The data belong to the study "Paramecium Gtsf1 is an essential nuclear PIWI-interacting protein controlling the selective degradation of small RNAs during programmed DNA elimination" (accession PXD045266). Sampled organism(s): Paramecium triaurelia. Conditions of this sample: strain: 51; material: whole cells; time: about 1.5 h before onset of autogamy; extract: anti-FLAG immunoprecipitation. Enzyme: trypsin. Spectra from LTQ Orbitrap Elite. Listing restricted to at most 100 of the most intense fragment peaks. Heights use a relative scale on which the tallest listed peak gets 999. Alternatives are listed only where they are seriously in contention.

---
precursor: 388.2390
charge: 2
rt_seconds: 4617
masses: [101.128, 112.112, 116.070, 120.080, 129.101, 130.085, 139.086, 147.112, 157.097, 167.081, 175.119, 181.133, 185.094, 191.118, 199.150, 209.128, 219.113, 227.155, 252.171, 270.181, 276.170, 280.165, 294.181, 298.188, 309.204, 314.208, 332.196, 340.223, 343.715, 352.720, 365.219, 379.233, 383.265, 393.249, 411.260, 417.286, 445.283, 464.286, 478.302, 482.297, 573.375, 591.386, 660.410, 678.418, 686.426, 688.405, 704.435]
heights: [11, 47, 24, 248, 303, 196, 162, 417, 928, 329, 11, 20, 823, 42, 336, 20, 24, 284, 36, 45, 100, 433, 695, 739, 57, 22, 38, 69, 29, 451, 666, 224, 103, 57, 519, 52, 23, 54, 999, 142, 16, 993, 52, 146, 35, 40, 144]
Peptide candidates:
* [+26.0157]-ASLLAFK (prob. 0.80)
* none of these (prob. 0.20)
Neutral mass: 774.463 Da
Peaks accounted for:
  120.08 imm F
  129.10 y1-H2O
  130.09 y1-NH3
  147.11 y1
  157.10 a2
  167.08 b2-H2O
  185.09 b2
  191.12 internal AF-CO
  219.11 internal AF
  270.18 a3
  276.17 y2-H2O
  280.17 b3-H2O
  294.18 y2
  314.21 internal SLL
  332.20 internal LAF
  365.22 y3
  379.23 precursor-H2O++
  383.27 a4
  393.25 b4-H2O
  411.26 b4
  445.28 internal LLAF
  464.29 b5-H2O
  478.30 y4
  482.30 b5
  591.39 y5
  660.41 y6-H2O
  678.42 y6